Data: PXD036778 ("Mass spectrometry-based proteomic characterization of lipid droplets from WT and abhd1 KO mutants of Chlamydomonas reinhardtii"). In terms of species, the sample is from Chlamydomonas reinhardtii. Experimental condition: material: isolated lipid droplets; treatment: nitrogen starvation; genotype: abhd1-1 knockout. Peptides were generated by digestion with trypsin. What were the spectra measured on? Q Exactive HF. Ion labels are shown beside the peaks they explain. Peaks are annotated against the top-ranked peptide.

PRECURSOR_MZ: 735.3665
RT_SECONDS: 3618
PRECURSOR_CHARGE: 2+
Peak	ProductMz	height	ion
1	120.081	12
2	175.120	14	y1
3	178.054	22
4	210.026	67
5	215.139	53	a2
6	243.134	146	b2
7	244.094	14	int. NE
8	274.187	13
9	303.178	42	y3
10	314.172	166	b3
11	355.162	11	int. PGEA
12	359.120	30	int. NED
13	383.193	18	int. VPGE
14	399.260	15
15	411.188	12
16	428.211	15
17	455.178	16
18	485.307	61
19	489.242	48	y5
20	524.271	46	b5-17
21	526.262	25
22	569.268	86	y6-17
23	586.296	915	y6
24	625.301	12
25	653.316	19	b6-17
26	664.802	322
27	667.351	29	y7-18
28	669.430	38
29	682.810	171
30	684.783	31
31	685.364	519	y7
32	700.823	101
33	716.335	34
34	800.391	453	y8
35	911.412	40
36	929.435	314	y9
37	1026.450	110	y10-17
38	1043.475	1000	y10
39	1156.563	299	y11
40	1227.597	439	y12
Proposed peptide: LEALNEDVPGEAGR [confident, 99%]
PTMs: none | Chemical formula: C61H100N18O24 | Calculated monoisotopic mass: 1468.7158 Da | Explained intensity: 83% | Cleavages seen: 10 of 13 | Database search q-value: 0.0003 | From protein: RING-type E3 ubiquitin transferase (CHLRE_03g173900v5, A8IE95) | Organism: Chlamydomonas reinhardtii | Order not fixed by the main ion series: L1-E2, G10-E11, A12-G13